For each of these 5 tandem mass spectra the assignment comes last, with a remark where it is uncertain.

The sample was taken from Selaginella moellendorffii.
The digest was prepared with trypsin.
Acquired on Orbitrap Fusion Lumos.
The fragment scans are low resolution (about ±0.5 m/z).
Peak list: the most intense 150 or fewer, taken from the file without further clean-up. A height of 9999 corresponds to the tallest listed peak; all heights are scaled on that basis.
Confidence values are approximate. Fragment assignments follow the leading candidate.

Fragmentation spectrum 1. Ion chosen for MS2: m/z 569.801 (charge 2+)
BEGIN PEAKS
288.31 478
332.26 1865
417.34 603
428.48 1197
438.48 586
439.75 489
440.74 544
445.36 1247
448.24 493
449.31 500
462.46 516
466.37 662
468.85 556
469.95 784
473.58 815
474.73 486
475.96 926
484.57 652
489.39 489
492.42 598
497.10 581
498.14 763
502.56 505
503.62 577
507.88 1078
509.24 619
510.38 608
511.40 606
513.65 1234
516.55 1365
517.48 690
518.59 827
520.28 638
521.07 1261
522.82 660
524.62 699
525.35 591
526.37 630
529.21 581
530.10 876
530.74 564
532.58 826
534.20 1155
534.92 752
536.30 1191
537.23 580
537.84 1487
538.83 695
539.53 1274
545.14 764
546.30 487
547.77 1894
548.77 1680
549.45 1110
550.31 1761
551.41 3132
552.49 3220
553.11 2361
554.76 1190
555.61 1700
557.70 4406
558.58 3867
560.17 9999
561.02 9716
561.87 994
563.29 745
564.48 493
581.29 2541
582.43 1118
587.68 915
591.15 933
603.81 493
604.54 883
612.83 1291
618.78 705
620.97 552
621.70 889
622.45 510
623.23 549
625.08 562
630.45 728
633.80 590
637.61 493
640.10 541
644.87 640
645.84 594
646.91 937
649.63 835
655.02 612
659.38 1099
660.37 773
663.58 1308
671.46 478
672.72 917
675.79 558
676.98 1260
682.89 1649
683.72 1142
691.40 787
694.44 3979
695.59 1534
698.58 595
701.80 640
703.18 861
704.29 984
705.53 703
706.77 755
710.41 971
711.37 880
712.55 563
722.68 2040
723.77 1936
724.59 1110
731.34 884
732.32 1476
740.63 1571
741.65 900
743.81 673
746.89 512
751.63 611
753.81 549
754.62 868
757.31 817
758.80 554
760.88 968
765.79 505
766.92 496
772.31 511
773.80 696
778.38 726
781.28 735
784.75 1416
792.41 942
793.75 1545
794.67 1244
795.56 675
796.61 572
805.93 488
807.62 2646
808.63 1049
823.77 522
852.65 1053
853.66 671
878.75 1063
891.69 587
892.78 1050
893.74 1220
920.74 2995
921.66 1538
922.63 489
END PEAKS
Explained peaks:
| m/z | ion |
|---|---|
| 466.37 | y3 +QYR |
| 581.29 | y4 +D |
| 694.44 | y5 +L |
| 807.62 | y6 +L |
| 920.74 | y7 +L |
| 332.26 | b3 +AM(ox)L |
| 445.36 | b4 +L |
| 582.43 | y4+i |
| 695.59 | y5+i |
| 808.63 | y6+i |
| 921.66 | y7+i |
First choice: AM(ox)LLLDQYR (98%)
Elemental formula: C50H83N13O15S
Bonds covered: 5 of 8
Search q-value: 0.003

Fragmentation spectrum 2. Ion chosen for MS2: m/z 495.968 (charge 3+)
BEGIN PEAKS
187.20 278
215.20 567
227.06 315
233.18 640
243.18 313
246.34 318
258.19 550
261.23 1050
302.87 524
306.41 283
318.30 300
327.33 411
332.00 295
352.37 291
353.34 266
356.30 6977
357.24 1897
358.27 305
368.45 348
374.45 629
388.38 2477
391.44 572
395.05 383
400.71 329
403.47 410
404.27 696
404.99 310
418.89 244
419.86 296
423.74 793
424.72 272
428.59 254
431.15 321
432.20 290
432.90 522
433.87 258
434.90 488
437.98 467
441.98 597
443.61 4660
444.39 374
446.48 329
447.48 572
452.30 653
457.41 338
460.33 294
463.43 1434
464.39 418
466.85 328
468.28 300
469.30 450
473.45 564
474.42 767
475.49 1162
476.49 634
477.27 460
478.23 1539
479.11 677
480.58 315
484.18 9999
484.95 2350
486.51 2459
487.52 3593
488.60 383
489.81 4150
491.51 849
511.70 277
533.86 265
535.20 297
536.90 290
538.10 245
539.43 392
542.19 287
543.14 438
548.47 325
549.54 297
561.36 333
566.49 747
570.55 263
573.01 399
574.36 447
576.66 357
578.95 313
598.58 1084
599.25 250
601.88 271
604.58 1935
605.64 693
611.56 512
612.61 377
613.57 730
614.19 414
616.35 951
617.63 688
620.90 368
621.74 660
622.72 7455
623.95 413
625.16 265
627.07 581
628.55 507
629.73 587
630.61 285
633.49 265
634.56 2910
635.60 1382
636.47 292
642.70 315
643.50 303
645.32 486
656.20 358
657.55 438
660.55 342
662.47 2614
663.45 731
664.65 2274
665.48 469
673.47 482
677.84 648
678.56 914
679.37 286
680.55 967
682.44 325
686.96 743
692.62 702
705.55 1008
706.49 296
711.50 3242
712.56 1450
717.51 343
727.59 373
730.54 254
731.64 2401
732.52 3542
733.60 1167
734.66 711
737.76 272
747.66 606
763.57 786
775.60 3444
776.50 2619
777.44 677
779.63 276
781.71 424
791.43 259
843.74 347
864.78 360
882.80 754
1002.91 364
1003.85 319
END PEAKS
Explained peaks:
| m/z | ion |
|---|---|
| 491.51 | y5 |
| 604.58 | y6 +I |
| 705.55 | y7 +T |
| 622.72 | y12^2 |
| 243.18 | b2 +LE |
| 356.30 | b3 +L |
| 484.18 | b4 +K |
| 680.55 | b6 +PV |
| 662.47 | b6-H2O |
| 357.24 | b3+i |
| 605.64 | y6+i |
| 706.49 | y7+i |
First choice: LELKPVTTISGTVK (99%)
Elemental formula: C67H120N16O21
Bonds covered: 7 of 13
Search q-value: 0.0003

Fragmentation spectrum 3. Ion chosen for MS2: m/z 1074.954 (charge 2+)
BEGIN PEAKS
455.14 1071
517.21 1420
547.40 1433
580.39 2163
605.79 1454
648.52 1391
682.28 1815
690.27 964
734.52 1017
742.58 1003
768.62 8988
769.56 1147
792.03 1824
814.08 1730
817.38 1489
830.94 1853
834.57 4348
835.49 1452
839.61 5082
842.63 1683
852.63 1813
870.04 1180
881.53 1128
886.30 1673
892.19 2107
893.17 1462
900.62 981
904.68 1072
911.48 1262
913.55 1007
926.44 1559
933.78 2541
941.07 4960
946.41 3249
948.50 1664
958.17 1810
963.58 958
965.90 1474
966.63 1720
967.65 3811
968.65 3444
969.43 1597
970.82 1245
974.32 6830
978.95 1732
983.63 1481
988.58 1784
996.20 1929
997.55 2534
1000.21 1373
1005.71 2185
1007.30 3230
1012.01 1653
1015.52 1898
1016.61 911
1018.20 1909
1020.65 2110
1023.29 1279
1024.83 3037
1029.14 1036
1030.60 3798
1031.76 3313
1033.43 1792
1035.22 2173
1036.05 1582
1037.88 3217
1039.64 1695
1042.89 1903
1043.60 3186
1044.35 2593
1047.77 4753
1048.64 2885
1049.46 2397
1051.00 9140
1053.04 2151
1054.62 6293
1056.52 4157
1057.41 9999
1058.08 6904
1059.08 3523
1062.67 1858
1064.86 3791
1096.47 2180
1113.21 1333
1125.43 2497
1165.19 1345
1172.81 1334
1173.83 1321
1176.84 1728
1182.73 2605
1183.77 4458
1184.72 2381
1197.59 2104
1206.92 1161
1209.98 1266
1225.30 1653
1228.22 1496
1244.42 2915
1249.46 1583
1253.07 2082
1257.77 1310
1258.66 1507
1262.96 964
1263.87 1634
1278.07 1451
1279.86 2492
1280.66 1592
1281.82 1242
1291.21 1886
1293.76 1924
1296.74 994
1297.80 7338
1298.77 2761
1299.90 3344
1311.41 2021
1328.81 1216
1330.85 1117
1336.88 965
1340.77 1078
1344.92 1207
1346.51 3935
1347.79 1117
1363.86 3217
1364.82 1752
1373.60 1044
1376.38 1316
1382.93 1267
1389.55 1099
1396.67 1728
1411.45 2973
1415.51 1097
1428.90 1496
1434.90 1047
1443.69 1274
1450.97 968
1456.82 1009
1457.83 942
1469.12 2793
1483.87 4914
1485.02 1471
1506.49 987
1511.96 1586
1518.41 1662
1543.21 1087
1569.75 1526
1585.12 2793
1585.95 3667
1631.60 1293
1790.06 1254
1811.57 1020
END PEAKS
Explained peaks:
| m/z | ion |
|---|---|
| 580.39 | y6 |
| 768.62 | y8 +ST |
| 839.61 | y9 +A |
| 967.65 | y11 +GA |
| 1183.77 | y13 +TD |
| 1297.80 | y14 +N |
| 1483.87 | y15 +W |
| 742.58 | y15^2 |
| 974.32 | y20^2 |
| 852.63 | b8 |
| 966.63 | b9 +N |
| 1182.73 | b11 +TD |
| 547.40 | b6-H2O |
| 648.52 | b7-H2O |
| 834.57 | b8-H2O |
| 948.50 | b9-H2O |
| 1293.76 | b13-NH3 |
| 1039.64 | a10 |
| 769.56 | y8+i |
| 835.49 | b8-H2O+i |
| 1184.72 | y13+i |
| 1298.77 | y14+i |
| 1485.02 | y15+i |
First choice: DSGTGFTWNTDGAASTSSSDGK (90%)
Elemental formula: C87H129N25O39
Bonds covered: 8 of 21
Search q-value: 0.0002

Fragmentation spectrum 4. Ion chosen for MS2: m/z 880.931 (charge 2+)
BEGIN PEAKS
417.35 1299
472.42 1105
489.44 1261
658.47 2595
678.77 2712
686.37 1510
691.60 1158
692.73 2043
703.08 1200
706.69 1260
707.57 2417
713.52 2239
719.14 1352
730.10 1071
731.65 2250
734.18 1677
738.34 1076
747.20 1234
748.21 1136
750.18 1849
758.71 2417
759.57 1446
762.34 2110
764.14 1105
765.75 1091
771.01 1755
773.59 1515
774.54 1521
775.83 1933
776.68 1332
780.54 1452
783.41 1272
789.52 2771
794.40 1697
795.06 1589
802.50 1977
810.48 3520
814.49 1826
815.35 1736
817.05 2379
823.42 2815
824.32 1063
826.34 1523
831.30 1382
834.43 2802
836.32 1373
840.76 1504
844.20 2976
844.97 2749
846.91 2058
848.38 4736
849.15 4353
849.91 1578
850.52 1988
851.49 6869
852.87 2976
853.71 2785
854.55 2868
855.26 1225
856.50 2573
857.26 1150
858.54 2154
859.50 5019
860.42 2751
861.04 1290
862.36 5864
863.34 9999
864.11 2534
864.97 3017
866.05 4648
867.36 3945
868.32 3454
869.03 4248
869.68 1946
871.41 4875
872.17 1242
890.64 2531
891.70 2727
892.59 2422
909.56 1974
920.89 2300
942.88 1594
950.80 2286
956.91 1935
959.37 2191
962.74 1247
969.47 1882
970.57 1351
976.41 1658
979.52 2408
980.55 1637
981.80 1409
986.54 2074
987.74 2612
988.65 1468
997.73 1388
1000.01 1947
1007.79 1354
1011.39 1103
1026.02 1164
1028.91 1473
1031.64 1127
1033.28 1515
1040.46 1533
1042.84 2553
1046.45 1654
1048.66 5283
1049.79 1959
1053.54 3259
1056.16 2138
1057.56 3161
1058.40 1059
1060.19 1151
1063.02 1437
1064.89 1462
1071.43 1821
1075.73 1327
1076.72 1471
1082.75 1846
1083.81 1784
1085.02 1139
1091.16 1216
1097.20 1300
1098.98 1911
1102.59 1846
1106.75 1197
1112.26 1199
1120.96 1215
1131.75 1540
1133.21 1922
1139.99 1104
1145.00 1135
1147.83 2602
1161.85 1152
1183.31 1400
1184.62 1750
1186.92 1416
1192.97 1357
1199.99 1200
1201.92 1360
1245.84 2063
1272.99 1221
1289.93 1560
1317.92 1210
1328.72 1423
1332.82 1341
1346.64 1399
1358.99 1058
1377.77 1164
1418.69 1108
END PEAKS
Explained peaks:
| m/z | ion |
|---|---|
| 472.42 | y4 |
| 658.47 | y6 +VS |
| 1048.66 | y9 +QDM(ox) |
| 823.42 | b8-H2O or y15^2 |
| 1049.79 | y9+i |
First choice: DAEQGLVQDM(ox)VSSPLR (50%)

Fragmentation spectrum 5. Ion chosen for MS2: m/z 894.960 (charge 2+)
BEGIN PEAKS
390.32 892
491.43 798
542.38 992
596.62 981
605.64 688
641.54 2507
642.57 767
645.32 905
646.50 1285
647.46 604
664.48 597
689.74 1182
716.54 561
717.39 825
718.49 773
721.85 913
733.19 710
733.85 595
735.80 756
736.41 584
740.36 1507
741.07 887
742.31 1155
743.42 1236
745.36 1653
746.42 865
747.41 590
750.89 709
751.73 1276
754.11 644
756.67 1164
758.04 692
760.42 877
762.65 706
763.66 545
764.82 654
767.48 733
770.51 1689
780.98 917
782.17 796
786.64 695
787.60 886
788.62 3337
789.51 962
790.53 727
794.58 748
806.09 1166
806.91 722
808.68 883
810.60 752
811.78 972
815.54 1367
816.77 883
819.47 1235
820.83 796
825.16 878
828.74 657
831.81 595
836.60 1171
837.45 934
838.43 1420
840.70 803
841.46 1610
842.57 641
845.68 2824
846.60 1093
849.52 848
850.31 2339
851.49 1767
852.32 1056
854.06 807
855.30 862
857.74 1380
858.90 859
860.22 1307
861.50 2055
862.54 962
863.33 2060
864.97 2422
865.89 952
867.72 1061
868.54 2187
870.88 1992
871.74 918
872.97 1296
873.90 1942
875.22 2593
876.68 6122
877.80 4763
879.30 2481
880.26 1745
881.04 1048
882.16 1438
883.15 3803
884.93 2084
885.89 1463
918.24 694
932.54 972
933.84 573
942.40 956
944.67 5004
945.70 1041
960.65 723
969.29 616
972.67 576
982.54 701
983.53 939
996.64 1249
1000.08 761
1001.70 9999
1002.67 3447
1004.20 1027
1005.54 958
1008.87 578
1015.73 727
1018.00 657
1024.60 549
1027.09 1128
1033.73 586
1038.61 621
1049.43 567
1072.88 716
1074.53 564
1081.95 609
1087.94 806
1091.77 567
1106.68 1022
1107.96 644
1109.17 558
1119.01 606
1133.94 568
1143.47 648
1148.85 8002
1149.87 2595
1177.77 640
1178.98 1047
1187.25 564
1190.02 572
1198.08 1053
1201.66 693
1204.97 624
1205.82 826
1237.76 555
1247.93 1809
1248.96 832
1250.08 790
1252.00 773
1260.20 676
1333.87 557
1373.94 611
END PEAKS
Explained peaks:
| m/z | ion |
|---|---|
| 390.32 | y4 |
| 491.43 | y5 +T |
| 944.67 | y9 |
| 1001.70 | y10 +G |
| 1148.85 | y11 +F |
| 1247.93 | y12 +V |
| 542.38 | b5 |
| 641.54 | b6 +V |
| 788.62 | b7 +F |
| 770.51 | b7-H2O |
| 845.68 | b8 or y16^2 |
| 642.57 | b6+i |
| 789.51 | b7+i |
| 945.70 | y9+i |
| 1002.67 | y10+i |
| 1149.87 | y11+i |
| 1248.96 | y12+i |
First choice: VAEELVFGPDQITSGAR (99%)
Elemental formula: C78H125N21O27
Bonds covered: 6 of 16
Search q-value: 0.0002